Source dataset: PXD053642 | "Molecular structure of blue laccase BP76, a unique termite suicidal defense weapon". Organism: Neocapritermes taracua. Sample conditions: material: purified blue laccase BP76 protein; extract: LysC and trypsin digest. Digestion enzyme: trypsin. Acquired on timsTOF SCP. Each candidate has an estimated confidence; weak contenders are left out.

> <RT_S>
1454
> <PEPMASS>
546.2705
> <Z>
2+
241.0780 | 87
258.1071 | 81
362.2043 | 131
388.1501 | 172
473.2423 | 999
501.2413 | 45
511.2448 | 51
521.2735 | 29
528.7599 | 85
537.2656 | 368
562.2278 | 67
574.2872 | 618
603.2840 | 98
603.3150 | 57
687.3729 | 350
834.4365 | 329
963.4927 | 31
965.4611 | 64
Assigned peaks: y4 at 473.2423, y5 at 574.2872, prec-H2O^2+ at 537.2656, y6 at 687.3729, y7 at 834.4365, b3-NH3 at 388.1501, int(FLT) at 362.2043, b2-NH3 at 241.0780, b2 at 258.1071, b4-NH3 at 501.2413, y8 at 963.4927
Proposed peptide: QEFLTPSNR
How sure: 99%
Intensity explained: 88%
Protein: Laccase BP76 (A0A0S3AND7)
Observed mass: 1090.526 Da